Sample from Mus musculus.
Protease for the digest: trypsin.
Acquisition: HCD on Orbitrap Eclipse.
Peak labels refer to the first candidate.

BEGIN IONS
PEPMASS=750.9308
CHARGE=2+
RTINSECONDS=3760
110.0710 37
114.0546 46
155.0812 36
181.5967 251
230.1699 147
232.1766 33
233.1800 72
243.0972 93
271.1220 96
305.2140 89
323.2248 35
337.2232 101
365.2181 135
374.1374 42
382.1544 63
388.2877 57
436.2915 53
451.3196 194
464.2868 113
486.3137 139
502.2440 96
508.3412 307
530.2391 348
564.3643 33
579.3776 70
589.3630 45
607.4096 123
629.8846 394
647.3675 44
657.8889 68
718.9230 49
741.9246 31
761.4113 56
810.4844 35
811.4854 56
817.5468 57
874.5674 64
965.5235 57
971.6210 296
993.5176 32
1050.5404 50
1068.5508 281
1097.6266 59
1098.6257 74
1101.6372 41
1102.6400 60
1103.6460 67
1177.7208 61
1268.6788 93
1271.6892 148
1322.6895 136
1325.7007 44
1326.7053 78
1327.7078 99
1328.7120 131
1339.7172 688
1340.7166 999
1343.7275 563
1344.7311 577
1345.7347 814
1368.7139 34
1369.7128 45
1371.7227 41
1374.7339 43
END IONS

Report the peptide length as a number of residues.
Its length is 11 residues.

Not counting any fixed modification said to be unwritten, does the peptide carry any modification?
Affirmative: acetylation on the N-terminus and a TMTpro tag on K11.

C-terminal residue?
It is lysine (K).

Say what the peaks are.
451.3196 y1 +K[+304.2071]
508.3412 y2 +G
607.4096 y3 +V
817.5468 y5 +PL
874.5674 y6 +G
971.6210 y7 +P
486.3137 y7^2+
564.3643 y8^2+ +R
629.8846 y9^2+ +M
114.0546 b1 +[+42.0106]-A
243.0972 b2 +E
374.1374 b3 +M
530.2391 b4 +R
993.5176 b9
1050.5404 b10 +G
502.2440 a4
965.5235 a9
741.9246 parent-H2O^2+
365.2181 PGPL internal
464.2868 PGPLV internal
305.2140 cleaved tag

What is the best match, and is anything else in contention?
1) [+42.0106]-AEMRPGPLVGK[+304.2071] [99%]